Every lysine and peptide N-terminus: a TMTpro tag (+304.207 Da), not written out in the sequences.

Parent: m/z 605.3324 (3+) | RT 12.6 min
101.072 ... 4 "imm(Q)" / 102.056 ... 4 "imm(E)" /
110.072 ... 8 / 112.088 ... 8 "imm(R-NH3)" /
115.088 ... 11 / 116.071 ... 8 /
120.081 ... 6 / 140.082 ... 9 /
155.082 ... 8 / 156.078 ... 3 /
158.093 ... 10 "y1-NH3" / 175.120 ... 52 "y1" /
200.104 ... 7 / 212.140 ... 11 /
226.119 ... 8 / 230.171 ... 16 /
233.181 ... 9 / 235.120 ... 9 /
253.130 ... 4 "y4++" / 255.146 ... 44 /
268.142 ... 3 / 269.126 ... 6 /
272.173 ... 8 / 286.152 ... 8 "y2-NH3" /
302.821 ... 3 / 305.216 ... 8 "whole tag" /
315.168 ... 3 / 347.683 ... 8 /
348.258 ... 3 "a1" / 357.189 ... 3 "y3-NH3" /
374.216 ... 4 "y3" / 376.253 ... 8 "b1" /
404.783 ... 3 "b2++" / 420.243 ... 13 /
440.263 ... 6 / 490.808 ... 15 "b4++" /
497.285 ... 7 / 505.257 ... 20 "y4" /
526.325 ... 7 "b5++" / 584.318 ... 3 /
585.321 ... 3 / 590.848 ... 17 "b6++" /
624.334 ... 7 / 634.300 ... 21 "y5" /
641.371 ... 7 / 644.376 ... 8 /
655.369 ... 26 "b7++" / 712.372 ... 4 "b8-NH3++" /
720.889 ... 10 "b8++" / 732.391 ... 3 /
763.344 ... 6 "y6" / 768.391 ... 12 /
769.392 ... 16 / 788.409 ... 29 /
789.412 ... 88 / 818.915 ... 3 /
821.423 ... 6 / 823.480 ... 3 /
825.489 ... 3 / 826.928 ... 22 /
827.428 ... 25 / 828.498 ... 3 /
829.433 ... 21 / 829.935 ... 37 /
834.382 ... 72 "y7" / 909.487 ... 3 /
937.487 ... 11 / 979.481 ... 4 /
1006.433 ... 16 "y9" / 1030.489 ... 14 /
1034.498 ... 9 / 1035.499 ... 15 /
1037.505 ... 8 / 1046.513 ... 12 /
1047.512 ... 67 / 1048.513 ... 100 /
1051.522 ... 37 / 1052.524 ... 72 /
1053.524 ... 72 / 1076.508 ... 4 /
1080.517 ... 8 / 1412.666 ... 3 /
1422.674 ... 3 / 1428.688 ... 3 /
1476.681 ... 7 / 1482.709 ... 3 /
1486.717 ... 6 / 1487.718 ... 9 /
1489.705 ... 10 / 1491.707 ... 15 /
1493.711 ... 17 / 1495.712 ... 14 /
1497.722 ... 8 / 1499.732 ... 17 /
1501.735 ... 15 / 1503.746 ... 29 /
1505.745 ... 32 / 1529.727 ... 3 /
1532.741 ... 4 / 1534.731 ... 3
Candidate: AKGDAEEMAQR - 99%
Cleavages seen: 8 of 10
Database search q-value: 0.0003
Measured neutral mass: 1812.975 Da
Stretches of unproven order: G3-D4, A9-Q10
Likely also present: DGFSGPAPR (2+, m/z 604.33): 272.173 y2 | 440.263 y4 | 497.285 y5 | 584.318 y6 | 624.334 b3 | 768.391 b5 | 788.409 y8

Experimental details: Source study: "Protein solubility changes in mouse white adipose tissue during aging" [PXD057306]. Sample origin: Mus musculus. Conditions of this sample: run type: fraction series; material: white adipose tissue; fraction: basic pH reverse phase fraction 19. The peptides result from digestion with trypsin. Fragment spectra were generated by HCD and measured on Q Exactive HF.